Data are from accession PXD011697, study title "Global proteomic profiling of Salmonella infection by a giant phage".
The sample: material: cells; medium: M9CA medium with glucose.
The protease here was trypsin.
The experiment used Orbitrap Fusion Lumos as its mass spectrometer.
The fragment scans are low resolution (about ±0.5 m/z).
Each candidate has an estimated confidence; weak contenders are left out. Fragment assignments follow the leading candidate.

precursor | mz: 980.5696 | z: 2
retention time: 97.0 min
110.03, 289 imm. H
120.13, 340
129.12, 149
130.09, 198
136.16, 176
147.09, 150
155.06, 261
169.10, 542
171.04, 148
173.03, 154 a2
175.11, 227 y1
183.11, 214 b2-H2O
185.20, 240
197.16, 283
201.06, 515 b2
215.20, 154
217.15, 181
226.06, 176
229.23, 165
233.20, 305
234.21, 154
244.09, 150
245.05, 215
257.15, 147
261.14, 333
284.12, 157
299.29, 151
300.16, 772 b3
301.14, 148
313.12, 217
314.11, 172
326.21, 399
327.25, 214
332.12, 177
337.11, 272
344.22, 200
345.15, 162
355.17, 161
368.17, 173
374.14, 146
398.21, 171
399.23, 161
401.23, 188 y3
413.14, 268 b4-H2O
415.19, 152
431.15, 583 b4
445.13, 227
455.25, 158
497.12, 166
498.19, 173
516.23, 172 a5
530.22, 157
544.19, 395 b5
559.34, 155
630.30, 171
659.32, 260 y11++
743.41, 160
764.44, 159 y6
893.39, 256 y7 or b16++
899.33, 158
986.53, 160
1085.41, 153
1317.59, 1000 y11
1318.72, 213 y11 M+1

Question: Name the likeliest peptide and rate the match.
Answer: EAVMIVPIVDEHLILIR [very strong, 99%]

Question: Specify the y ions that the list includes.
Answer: y1, y3, y6 and y11.